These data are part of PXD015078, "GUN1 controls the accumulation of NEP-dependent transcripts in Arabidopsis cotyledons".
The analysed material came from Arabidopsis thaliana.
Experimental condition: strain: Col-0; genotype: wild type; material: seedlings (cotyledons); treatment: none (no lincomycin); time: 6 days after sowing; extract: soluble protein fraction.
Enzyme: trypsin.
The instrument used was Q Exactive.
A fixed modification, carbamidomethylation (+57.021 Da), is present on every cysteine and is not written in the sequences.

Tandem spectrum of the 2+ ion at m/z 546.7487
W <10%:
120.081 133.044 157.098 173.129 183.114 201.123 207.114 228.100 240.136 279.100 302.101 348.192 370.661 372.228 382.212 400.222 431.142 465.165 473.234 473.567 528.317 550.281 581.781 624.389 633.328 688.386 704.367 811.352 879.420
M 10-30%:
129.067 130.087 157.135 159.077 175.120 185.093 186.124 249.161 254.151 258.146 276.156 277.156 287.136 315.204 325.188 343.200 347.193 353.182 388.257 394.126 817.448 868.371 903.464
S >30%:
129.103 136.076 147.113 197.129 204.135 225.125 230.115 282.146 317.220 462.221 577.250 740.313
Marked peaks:
147.113 → y(1) +K
276.156 → y(2) +E
347.193 → y(3) +A
462.221 → y(4) +D
577.250 → y(5) +D
740.313 → y(6) +Y
370.661 → y(6)++
811.352 → y(7) +A
868.371 → y(8) +G
225.125 → b(2) +[Gln->pyro-Glu]-QI
282.146 → b(3) +G
353.182 → b(4) +A
129.103 → y(1)-H2O
130.087 → y(1)-NH3
258.146 → y(2)-H2O
207.114 → b(2)-H2O
197.129 → a(2)
254.151 → a(3)
325.188 → a(4)
129.067 → internal GA
279.100 → internal YD
302.101 → internal DDA
394.126 → internal YDD
431.142 → internal DDAE
465.165 → internal AYDD
136.076 → imm Y
Ranked matches:
1. [Gln->pyro-Glu]-QIGAYDDAEK (99%)
PTMs: cyclisation to pyroglutamate on the N-terminus
Error: +5.2 ppm
Intensity explained: 52%
Bonds covered: 8 of 9
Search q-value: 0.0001
Precursor neutral mass: 1091.483 Da